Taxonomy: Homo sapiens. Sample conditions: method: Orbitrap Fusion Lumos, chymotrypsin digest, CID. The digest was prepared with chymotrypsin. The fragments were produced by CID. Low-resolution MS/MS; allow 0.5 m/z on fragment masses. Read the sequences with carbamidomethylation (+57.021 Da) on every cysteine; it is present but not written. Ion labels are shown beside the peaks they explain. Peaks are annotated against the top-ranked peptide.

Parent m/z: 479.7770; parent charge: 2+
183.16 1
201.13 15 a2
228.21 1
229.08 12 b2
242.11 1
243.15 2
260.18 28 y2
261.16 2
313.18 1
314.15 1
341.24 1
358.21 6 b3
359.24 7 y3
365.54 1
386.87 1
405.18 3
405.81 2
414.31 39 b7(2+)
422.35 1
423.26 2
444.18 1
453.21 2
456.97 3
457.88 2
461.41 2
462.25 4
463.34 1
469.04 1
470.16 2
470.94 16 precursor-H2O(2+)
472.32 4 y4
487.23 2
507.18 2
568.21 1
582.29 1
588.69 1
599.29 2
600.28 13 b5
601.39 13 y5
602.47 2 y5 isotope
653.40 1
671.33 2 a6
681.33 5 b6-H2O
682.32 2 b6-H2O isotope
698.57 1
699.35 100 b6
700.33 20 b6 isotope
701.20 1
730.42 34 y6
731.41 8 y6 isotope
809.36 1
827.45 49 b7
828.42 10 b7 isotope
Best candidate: DLEELVKL [99%]
Calculated monoisotopic mass: 957.5383 Da | Mass error: +1.2 ppm | Bonds covered: 6 of 7 | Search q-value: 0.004 | Measured neutral mass: 957.539 Da | Order not shown by the fragments: D1-L2